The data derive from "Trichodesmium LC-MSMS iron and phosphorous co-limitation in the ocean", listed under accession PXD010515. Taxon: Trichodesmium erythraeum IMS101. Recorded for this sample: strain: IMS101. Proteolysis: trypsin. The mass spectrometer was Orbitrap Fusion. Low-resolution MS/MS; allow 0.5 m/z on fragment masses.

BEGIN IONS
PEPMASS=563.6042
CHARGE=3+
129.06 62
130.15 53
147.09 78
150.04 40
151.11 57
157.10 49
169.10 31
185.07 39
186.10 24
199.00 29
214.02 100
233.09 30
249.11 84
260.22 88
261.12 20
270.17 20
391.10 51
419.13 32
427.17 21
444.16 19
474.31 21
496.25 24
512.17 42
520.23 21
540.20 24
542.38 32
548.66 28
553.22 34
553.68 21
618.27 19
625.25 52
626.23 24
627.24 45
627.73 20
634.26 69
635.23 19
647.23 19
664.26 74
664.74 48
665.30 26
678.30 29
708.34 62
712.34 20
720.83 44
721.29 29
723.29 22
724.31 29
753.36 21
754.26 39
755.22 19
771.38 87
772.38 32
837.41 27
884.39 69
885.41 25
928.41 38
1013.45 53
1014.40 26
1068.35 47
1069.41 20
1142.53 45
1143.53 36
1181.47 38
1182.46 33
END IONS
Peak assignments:
| m/z | ion |
|---|---|
| 147.09 | y1 +K |
| 260.22 | y2 +I |
| 520.23 | y4 +ME |
| 634.26 | y5 +N |
| 771.38 | y6 +H |
| 884.39 | y7 +L |
| 1013.45 | y8 +E |
| 1142.53 | y9 +E |
| 664.26 | y11(2+) +GQ |
| 720.83 | y12(2+) +I |
| 249.11 | b2 +TM[+15.9949] |
| 419.13 | b4 +IG |
| 129.06 | y1-H2O |
| 753.36 | y6-H2O |
| 712.34 | y12-NH3(2+) or y12-H2O(2+) |
| 635.23 | y5 13C |
| 772.38 | y6 13C |
| 885.41 | y7 13C |
| 1014.40 | y8 13C |
| 1143.53 | y9 13C |
Sequences that fit:
1. TM[+15.9949]IGQEELHNMEIK [0.99]
PTMs: oxidation on M2
Elemental formula: C70H117N19O25S2
Calculated mass: 1687.7909 Da
Precursor error: -0.1 ppm
Matched intensity: 40%
Cleavages seen: 11 of 13
Taxon: Trichodesmium erythraeum
Neutral mass: 1687.791 Da